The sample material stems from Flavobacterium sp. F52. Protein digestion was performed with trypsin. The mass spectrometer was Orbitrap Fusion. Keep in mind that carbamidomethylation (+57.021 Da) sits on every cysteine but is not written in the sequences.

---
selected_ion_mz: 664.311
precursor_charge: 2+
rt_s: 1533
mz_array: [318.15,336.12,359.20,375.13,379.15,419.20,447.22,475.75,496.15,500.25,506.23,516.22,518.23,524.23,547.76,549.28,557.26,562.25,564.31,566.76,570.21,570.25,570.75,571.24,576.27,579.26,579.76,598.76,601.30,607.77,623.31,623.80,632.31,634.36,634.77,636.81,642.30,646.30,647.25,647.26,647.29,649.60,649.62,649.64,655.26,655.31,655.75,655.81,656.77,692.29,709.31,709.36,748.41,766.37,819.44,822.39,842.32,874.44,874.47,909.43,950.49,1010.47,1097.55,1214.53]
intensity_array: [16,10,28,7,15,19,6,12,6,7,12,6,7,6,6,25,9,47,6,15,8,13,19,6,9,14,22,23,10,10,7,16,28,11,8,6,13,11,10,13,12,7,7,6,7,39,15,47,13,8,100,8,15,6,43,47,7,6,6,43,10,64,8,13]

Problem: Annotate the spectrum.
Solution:
m/z 447.22: y4
m/z 562.25: y5
m/z 709.31: y6
m/z 822.39: y7
m/z 909.43: y8
m/z 1010.47: y9
m/z 579.26: y10^2+
m/z 1214.53: y11
m/z 607.77: y11^2+
m/z 318.15: b3
m/z 419.20: b4
m/z 506.23: b5
m/z 766.37: b7
m/z 692.29: y6-17
m/z 570.25: y10-18^2+
m/z 570.75: y10-17^2+
m/z 598.76: y11-18^2+
m/z 601.30: b6-18
m/z 632.31: p-64^2+
m/z 655.31: p-18^2+
m/z 655.81: p-17^2+

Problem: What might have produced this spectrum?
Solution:
1. IGM[Oxidation]TSIFDENGK: 99%

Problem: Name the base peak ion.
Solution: At m/z 709.31 the ion is y6, which denotes the last 6 residues (FDENGK), charge 1+.

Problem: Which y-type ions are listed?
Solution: y4, y5, y6, y7, y8, y9, y10 and y11.